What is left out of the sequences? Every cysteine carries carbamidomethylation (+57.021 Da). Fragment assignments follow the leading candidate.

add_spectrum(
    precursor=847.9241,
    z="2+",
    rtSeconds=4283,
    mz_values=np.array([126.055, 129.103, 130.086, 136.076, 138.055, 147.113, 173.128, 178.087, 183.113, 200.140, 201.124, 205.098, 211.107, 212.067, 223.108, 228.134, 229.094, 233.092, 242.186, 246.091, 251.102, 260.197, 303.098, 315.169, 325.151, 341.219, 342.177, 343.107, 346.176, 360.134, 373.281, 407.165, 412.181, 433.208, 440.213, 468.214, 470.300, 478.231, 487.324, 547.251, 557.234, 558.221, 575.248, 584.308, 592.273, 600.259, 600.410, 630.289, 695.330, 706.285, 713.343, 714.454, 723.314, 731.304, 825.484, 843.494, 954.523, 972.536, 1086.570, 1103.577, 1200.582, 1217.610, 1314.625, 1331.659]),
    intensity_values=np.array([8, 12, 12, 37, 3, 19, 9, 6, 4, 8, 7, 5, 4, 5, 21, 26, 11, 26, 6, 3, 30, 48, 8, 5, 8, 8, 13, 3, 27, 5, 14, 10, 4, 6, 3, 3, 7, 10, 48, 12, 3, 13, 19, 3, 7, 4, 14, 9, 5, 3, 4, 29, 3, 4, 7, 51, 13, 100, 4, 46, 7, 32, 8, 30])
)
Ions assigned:
* 147.11 = y1
* 260.20 = y2
* 373.28 = y3
* 487.32 = y4
* 600.41 = y5
* 714.45 = y6
* 843.49 = y7
* 972.54 = y8
* 1103.58 = y9
* 1217.61 = y10
* 1331.66 = y11
* 251.10 = b2
* 478.23 = b4
* 592.27 = b5
* 723.31 = b6
* 129.10 = y1-H2O
* 130.09 = y1-NH3
* 242.19 = y2-H2O
* 470.30 = y4-NH3
* 825.48 = y7-H2O
* 954.52 = y8-H2O
* 1200.58 = y10-NH3
* 1314.63 = y11-NH3
* 233.09 = b2-H2O
* 346.18 = b3-H2O
* 575.25 = b5-NH3
* 706.29 = b6-NH3
* 223.11 = a2
* 173.13 = int. SL-CO
* 183.11 = int. SL-H2O
* 200.14 = int. LN-CO
* 201.12 = int. SL
* 228.13 = int. LN
* 229.09 = int. NN
* 246.09 = int. NM
* 341.22 = int. INI
* 342.18 = int. LNN
* 360.13 = int. NNM
* 136.08 = imm Y
Ranking: {"YSLNNMEENINILK": "99%"}
Mass error: -0.5 ppm; Matched intensity: 84%; Bond coverage: 12 of 13; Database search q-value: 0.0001; Neutral mass: 1693.834 Da

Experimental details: The sample comes from Plasmodium falciparum 3D7. Sample details: strain: 3D7; material: schizont-stage parasites (saponin-lysed infected erythrocytes); treatment: vehicle (DMSO); time: 11 hours labelling, 34 to 45 hours post-invasion; medium: RPMI 1640 with Albumax II; extract: YnMyr-labelled proteins, neutravidin enriched. enzyme=trypsin. Acquired on Q Exactive.